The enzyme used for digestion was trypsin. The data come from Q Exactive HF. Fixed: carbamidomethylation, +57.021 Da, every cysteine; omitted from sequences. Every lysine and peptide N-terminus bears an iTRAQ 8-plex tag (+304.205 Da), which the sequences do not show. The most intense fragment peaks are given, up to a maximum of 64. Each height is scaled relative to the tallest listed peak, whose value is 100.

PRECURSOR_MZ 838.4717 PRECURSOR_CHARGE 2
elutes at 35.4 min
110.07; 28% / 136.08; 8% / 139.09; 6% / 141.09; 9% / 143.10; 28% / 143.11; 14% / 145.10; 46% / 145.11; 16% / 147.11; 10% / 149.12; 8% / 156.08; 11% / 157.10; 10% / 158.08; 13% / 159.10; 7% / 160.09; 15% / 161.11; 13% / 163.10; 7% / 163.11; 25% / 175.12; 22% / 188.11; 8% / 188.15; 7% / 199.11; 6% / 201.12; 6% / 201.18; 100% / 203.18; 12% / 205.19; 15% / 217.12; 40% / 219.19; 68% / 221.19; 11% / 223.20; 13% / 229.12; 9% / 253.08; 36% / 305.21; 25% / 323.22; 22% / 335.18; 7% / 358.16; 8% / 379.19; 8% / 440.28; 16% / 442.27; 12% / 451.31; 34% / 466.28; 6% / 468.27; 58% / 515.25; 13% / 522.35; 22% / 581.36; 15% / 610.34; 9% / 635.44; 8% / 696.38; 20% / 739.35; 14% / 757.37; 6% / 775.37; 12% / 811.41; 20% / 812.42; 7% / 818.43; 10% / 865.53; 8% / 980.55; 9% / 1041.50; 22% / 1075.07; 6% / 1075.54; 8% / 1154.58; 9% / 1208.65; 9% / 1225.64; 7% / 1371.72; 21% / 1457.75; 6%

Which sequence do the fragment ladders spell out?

Since the precursor at m/z 838.4717 has charge 2+, its neutral mass is 1674.929 Da.

For the y series, read from the C-terminus and start from water plus a proton (19.018):
y1 451.31: +432.29 = K(+304.21)
y2 522.35: +71.04 = A
y3 635.44: +113.09 = L/I
y5 865.53: +230.09 = possibly E + T, or M + V
y6 980.55: +115.02 = D
y8 1208.65: +228.10 = possibly D + L/I, or E + V, or M + P, or N + N
Delta (MH+ - last y): 467.29 = Y with the terminal +304.21

b series, read from the N-terminus, starting from a proton (1.007):
b1 468.27: +467.26 = Y with the terminal +304.21
b2 581.36: +113.09 = L/I
b3 696.38: +115.02 = a mass that would fit D
b4 811.41: +115.03 = D
b6 1041.50: +230.09 = possibly E + T, or M + V
b7 1154.58: +113.08 = L/I
What is left from the last b ion to MH+ less water: 503.35 = possibly A + K(+304.21)

Reading, N- to C-terminus: YL[115.02]D[230.09]LAK (unresolved stretches are given as masses). Read L as L or I.

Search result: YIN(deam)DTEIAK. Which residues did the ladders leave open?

115.02: N(deam), 115.027 by calculation
230.09: TE, 230.090 by calculation
Calculated mass 1674.929 Da; observed 1674.929 Da.

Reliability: near certain, 99%
Fragment matches: y1 (451.31); y2 (522.35); y3 (635.44); y5 (865.53); y6 (980.55); y8 (1208.65); b1 (468.27); b2 (581.36); b3 (696.38); b4 (811.41); b6 (1041.50); b7 (1154.58); a1 (440.28); imm. Y (136.08); intact tag (305.21)